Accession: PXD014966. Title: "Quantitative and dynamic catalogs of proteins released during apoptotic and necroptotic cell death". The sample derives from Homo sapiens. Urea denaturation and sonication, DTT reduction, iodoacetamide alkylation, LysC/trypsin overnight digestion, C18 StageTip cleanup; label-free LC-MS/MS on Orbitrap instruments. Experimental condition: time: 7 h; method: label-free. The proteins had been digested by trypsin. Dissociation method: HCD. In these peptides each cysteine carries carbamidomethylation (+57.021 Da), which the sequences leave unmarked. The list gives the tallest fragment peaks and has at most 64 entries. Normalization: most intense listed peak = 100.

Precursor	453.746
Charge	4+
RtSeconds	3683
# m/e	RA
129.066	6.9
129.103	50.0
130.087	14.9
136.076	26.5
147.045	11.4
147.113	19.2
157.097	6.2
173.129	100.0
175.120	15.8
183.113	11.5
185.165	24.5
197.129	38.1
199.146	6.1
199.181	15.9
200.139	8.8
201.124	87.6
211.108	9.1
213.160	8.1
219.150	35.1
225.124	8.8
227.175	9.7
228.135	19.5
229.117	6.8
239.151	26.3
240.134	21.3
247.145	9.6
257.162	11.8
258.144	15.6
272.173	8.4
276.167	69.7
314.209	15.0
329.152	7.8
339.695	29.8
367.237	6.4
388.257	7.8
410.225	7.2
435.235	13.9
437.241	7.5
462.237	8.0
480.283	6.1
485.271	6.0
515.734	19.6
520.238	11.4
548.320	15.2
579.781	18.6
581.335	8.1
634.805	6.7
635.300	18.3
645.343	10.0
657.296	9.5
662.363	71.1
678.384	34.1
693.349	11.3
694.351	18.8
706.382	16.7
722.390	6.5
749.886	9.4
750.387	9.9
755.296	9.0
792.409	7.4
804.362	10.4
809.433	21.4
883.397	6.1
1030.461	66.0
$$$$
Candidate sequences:
#1 LSLLVQKPEFHEDTR, 99%
Modifications: none
Molecular formula: C81H130N22O25
Calculated monoisotopic mass: 1810.9577 Da
Intensity explained: 41%
Backbone bonds with an ion: 10 of 14
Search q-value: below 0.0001
Source protein: Regulator of G-protein signaling 18 (RGS18, Q9NS28)
Protein positions: 48-62
What each peak is:
175.120  y1
276.167  y2
520.238  y4
657.296  y5
329.152  y5^2+
804.362  y6
1030.461  y8
515.734  y8^2+
579.781  y9^2+
693.349  y11^2+
749.886  y12^2+
201.124  b2
314.209  b3
634.805  y10-H2O^2+
635.300  y10-NH3^2+
183.113  b2-H2O
173.129  a2
755.296  int(PEFHED)
750.387  y12^2+ 13C